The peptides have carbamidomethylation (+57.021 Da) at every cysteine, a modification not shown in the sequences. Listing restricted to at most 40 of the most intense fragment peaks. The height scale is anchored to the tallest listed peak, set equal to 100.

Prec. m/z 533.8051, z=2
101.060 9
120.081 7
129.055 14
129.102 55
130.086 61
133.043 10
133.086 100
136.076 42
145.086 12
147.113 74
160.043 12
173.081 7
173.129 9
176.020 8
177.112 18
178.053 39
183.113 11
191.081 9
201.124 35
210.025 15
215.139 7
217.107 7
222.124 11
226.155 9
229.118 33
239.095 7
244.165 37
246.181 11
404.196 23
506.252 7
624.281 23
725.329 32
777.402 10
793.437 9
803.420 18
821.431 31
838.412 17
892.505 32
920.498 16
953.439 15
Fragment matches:
147.113: y(1)
246.181: y(2)
506.252: b(3)
821.431: b(6)
920.498: b(7)
129.102: y(1)-H2O
130.086: y(1)-NH3
803.420: b(6)-H2O
793.437: a(6)
892.505: a(7)
136.076: immonium Y
ID: YWRLTTVK 90%
PTMs: none
Explained intensity: 39%
Bond coverage: 3 of 7
Neutral mass: 1065.596 Da

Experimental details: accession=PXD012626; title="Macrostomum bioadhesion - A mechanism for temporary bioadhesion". Taxon: Macrostomum lignano. Sample conditions: strain: DV1; material: adhesive footprints. The peptides result from digestion with trypsin. Instrument: Q Exactive (fragmentation by HCD).